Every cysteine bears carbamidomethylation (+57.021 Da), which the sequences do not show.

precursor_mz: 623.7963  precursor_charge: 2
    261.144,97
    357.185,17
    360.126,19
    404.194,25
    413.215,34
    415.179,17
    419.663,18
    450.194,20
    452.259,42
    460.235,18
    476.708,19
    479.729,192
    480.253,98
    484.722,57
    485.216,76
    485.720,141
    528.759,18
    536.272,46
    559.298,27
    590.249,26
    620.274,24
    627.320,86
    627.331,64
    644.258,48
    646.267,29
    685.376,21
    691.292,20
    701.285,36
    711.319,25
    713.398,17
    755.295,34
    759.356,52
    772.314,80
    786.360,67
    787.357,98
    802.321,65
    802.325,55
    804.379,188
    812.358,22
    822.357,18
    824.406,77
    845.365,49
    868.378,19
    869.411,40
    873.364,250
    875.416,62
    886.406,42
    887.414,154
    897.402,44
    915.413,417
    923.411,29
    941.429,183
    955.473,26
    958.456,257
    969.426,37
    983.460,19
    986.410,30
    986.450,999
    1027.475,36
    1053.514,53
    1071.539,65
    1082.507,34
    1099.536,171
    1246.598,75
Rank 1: LTQHFCQALE (99%)
PTMs: only the fixed ones
Formula: C54H83N15O17S
Calculated mass: 1245.5812 Da
Mass error: -2.5 ppm
Explained intensity: 54%
Bond coverage: 6 of 9
Precursor neutral mass: 1245.578 Da
Termini: one end was not made by the enzyme
Order not fixed by the main ion series: L1-H4
Peak annotations:
| m/z | ion |
|---|---|
| 261.144 | y2 |
| 452.259 | a4 |
| 460.235 | y4 |
| 480.253 | b4 |
| 484.722 | b8-H2O^2 |
| 485.216 | b8-NH3^2 |
| 620.274 | y5 |
| 627.320 | b5 |
| 759.356 | a6 |
| 787.357 | b6 |
| 887.414 | a7 |
| 897.402 | b7-H2O |
| 915.413 | b7 |
| 958.456 | a8 |
| 969.426 | b8-NH3 |
| 986.450 | b8 |
| 1071.539 | a9 |
| 1082.507 | b9-NH3 |
| 1099.536 | b9 |

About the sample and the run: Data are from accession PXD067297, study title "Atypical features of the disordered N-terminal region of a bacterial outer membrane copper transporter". The analysed material came from Caulobacter vibrioides NA1000. The sample: strain: NA1000; medium: PYE. Peptides were produced with trypsin as the protease. The peptides were measured on timsTOF Pro.